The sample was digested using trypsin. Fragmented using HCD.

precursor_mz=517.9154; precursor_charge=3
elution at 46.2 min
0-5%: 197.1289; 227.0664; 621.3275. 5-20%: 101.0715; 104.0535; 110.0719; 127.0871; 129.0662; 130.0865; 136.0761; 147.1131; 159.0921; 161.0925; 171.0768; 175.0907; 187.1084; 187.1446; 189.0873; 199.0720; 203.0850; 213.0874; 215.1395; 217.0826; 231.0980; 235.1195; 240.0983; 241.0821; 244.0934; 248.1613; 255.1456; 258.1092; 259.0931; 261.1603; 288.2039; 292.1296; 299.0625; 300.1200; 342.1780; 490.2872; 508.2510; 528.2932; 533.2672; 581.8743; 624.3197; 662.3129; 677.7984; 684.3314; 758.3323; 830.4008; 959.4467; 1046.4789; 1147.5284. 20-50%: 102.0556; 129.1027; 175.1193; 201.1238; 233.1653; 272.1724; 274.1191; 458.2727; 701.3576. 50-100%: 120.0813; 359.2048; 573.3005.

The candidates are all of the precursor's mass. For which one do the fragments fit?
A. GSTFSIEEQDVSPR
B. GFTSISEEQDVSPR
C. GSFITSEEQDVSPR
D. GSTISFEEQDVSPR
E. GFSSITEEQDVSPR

Selected: C, GSFITSEEQDVSPR.

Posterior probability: 99%
Peak annotations:
* 175.1193 = y_1
* 272.1724 = y_2
* 359.2048 = y_3
* 458.2727 = y_4
* 573.3005 = y_5
* 701.3576 = y_6
* 830.4008 = y_7
* 959.4467 = y_8
* 1046.4789 = y_9
* 1147.5284 = y_10
* 292.1296 = b_3
* 255.1456 = y_2-NH3
* 342.1780 = y_3-NH3
* 684.3314 = y_6-NH3
* 274.1191 = b_3-H2O
* 161.0925 = int. TS-CO
* 171.0768 = int. TS-H2O
* 187.1084 = int. VS
* 187.1446 = int. IT-CO
* 189.0873 = int. TS
* 197.1289 = int. IT-H2O
* 199.0720 = int. SE-H2O
* 215.1395 = int. IT
* 217.0826 = int. SE
* 231.0980 = int. EE-CO
* 233.1653 = int. FI-CO
* 240.0983 = int. EQ-H2O
* 241.0821 = int. EE-H2O
* 244.0934 = int. QD
* 258.1092 = int. EQ
* 259.0931 = int. EE
* 261.1603 = int. FI
* 101.0715 = imm. Q
* 102.0556 = imm. E
* 120.0813 = imm. F